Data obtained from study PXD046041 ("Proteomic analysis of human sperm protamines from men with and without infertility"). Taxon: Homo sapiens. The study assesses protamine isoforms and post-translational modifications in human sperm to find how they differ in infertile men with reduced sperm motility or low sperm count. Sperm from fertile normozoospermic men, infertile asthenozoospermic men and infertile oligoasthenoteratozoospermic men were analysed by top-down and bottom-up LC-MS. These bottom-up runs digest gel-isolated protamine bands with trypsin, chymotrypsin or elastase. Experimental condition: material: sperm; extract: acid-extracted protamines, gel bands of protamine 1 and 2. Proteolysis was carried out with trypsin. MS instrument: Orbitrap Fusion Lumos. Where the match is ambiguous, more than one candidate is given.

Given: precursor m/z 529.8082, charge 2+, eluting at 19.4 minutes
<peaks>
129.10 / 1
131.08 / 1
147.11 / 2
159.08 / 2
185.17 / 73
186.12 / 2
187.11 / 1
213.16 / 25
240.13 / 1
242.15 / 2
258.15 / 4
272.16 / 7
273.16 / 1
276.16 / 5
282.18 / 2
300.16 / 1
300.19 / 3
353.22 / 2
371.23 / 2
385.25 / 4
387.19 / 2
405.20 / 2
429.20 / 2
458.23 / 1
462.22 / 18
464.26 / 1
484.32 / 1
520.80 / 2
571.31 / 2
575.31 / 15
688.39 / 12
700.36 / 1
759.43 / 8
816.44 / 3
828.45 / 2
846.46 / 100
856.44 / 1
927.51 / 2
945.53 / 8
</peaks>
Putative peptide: LVSALIGEEK (confidence 99%)
Mods: none
Elemental formula: C47H83N11O16
Error: -0.1 ppm
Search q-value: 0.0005
Organism: Homo sapiens
Measured neutral mass: 1057.602 Da
Annotation:
147.11 y1
276.16 y2
405.20 y3
462.22 y4
575.31 y5
688.39 y6
759.43 y7
846.46 y8
945.53 y9
213.16 b2
300.19 b3
371.23 b4
484.32 b5
129.10 y1-18
258.15 y2-18
387.19 y3-18
828.45 y8-18
464.26 y9-18(2+)
282.18 b3-18
353.22 b4-18
185.17 a2
520.80 parent-18(2+)
131.08 internal SA-28
159.08 internal SA
187.11 internal VS
272.16 internal SAL
300.16 internal IGE
385.25 internal SALI
429.20 internal IGEE